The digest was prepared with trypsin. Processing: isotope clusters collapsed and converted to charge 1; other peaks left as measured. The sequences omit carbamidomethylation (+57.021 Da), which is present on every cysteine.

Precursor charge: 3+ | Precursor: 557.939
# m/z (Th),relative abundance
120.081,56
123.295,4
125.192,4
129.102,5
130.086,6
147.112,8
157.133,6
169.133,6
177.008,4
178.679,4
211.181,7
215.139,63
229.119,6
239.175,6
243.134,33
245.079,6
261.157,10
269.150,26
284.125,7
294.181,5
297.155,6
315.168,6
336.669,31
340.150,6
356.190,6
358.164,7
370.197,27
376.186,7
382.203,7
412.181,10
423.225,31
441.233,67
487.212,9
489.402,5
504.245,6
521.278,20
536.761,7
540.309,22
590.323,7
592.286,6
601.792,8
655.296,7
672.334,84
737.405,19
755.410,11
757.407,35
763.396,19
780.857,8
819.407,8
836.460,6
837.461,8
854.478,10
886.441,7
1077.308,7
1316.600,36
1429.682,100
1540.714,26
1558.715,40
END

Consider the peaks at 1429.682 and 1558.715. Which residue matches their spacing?
The separation is 129.033, consistent with glutamate (E) at residue mass 129.043.

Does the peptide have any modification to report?
No, there is none to report.

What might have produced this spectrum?
IELDEWEHVTCLK
Reliability: 0.99

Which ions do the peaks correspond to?
129.102 = y1-H2O; 130.086 = y1-NH3; 147.112 = y1; 215.139 = a2; 229.119 = int. LD; 243.134 = b2; 245.079 = int. DE; 340.150 = int. ELD-H2O; 358.164 = int. ELD; 370.197 = y6-H2O++; 504.245 = y4-NH3; 521.278 = y4; 536.761 = y8++; 592.286 = y9-H2O++; 757.407 = y6; 886.441 = y7; 1316.600 = y10; 1429.682 = y11; 1540.714 = y12-H2O; 1558.715 = y12